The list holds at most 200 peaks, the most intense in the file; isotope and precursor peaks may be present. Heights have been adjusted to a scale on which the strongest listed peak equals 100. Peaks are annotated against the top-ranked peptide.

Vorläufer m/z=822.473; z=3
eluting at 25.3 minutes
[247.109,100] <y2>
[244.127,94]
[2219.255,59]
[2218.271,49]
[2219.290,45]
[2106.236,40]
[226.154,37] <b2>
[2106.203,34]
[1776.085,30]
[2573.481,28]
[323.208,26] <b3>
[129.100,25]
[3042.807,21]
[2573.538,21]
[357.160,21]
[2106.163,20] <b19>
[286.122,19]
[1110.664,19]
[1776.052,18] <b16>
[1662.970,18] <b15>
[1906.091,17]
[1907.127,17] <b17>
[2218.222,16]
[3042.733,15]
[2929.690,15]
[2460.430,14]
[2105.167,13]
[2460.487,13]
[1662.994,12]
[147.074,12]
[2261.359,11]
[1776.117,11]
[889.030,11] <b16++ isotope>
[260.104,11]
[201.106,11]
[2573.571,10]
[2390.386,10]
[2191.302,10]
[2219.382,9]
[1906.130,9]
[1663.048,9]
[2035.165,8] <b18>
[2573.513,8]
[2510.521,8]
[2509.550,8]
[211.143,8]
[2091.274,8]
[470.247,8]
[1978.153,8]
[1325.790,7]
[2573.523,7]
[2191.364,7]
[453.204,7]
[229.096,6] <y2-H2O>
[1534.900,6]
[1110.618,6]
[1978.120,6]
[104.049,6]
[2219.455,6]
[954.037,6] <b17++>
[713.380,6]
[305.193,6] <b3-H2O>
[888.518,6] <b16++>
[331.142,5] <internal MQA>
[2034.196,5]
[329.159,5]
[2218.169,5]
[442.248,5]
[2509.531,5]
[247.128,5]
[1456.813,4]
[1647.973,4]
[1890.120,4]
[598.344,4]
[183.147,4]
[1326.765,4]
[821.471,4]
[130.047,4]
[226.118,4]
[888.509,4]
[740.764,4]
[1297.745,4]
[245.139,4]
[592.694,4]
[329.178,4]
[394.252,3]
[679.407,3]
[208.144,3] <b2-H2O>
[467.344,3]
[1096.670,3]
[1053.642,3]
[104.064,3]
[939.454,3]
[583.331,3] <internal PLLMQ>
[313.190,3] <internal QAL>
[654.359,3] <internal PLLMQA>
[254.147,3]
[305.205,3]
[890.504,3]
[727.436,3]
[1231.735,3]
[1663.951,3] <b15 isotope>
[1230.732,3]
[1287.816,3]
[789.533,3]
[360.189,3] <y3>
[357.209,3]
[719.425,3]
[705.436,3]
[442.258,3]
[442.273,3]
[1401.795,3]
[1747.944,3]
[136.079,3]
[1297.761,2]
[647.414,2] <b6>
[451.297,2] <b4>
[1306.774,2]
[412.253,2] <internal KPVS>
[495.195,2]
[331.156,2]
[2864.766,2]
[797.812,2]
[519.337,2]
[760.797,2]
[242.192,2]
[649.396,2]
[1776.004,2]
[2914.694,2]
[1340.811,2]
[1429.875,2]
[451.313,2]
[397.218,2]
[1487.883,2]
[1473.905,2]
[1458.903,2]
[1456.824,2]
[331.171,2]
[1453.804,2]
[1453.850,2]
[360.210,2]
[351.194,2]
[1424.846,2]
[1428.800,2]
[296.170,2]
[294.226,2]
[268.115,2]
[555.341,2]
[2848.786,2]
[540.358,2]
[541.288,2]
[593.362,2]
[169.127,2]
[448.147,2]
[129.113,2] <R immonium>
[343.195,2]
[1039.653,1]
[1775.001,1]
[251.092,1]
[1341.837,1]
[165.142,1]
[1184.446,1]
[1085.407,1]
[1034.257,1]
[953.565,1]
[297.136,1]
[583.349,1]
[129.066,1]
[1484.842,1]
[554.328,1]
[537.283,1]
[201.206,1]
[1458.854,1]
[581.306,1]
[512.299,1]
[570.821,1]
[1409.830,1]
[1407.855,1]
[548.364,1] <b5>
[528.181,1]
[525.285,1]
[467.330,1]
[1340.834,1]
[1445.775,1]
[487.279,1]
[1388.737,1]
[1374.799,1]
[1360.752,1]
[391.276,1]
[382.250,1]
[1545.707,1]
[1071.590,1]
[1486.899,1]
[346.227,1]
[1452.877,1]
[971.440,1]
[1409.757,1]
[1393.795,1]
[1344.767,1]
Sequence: KPPKPVSKMRMATPLLMQALPM
Match probability: 90%
Modified residues: none
Monoisotopic mass: 2464.3554 Da
Matched intensity: 22%
Bonds covered: 11 of 21
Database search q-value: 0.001
Protein match: HLA class II histocompatibility antigen gamma chain (CD74, P04233)
Measured neutral mass: 2464.397 Da
Order not shown by the fragments: K1-P2, S7-L15, P21-M22

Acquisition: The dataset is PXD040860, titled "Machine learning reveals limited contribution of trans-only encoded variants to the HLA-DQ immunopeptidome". Taxonomy: Homo sapiens. Sample conditions: run type: fraction series; strain: IHW09023; material: HLA-homozygous B lymphoblastoid cells; medium: RPMI with 15% fetal bovine serum and sodium pyruvate; extract: HLA-DQ-bound peptides (SPVL3 antibody affinity eluate); fraction: RP-HPLC fraction 25. Digestion enzyme: none used. These spectra were measured on TripleTOF 5600.